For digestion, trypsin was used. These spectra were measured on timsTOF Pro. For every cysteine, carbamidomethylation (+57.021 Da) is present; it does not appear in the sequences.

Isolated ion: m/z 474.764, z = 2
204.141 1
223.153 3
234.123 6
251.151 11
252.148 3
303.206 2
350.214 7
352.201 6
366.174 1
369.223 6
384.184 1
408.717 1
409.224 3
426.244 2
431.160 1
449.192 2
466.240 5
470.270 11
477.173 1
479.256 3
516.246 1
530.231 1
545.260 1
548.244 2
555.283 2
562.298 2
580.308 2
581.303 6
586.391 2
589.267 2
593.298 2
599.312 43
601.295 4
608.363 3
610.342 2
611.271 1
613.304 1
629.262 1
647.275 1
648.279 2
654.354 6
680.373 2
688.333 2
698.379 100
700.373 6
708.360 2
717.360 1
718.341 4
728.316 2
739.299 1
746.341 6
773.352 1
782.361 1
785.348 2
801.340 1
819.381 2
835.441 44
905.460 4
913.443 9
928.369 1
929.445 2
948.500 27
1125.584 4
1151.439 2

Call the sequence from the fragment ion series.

The precursor has m/z 474.764 and charge 2+, which gives a neutral mass of 947.513 Da.

Beginning at water plus a proton (19.018), read the y ions from the C-terminus:
y(n) 369.223: +350.205 = an open gap
y(n) 470.270: +101.047 = T
y(n) 599.312: +129.042 = E
y(n) 698.379: +99.067 = V
y(n) 835.441: +137.062 = H
Difference between MH+ and the last y ion: 113.08 = L/I

The b ions, taken from the N-terminus, build up from a proton (1.007):
b2 251.151: +250.144 = a gap consistent with H + L/I
b3 350.214: +99.063 = V
b4 479.256: +129.042 = E
b5 580.308: +101.052 = T
From the final b ion to the whole peptide (MH+ minus water): 350.20 = an open gap

So far the sequence reads LHVET[gap 350.205], with masses in place of the unread parts. L = Leu or Ile.

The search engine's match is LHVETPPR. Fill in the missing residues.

350.205 = PPR (calculated 350.207)
Calculated mass 947.519 Da; observed 947.513 Da.

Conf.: 99%
Peak identities: 223.153 = a2, 251.151 = b2, 350.214 = b3, 352.201 = y3-NH3, 366.174 = HVE internal, 369.223 = y3, 409.224 = y7-H2O 2+, 470.270 = y4, 479.256 = b4, 562.298 = b5-H2O, 580.308 = b5, 581.303 = y5-H2O, 599.312 = y5, 680.373 = y6-H2O, 698.379 = y6, 835.441 = y7